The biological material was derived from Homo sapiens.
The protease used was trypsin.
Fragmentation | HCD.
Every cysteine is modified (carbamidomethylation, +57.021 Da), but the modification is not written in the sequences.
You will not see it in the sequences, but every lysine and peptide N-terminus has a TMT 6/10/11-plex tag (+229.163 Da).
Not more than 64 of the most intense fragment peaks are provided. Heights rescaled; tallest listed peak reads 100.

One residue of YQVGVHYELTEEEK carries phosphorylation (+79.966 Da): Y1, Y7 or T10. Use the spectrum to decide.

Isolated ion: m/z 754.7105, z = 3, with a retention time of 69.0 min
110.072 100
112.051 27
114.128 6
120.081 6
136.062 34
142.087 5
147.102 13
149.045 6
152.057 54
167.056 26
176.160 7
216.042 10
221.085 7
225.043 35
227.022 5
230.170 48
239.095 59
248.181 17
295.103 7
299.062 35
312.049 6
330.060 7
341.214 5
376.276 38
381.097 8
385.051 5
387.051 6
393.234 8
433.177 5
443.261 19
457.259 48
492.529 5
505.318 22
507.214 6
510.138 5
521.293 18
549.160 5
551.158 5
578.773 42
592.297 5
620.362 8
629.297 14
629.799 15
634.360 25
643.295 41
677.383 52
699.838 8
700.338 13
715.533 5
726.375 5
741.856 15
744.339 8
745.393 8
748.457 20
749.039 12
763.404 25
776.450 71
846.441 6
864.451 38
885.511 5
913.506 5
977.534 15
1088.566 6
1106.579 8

The modification sits at Y7, so the peptide is YQVGVHY[Phospho]ELTEEEK. With the modification on Y7 there is a fit to b7++ at 578.773, b8++ at 643.295 and y5 at 864.451; with it on T10 there is not. It is Y7, and not Y1, that fits b6++ at 457.259, b4 at 677.383 and b5 at 776.450.

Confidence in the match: near certain, 99%
Peaks accounted for: 110.072 [imm. H], 216.042 [imm. Y(ph)], 230.170 [whole tag], 376.276 [y1], 381.097 [int(HY[Phospho])], 393.234 [b1], 457.259 [b6++], 505.318 [y2], 510.138 [int(HY[Phospho]E)], 521.293 [b2], 578.773 [b7++], 620.362 [b3], 634.360 [y3], 643.295 [b8++], 677.383 [b4], 699.838 [b9++], 700.338 [b9++ isotope], 745.393 [y4-H2O], 748.457 [a5], 749.039 [p-NH3+++], 763.404 [y4], 776.450 [b5], 846.441 [y5-H2O], 864.451 [y5], 885.511 [a6], 913.506 [b6], 977.534 [y6], 1088.566 [y7-H2O], 1106.579 [y7]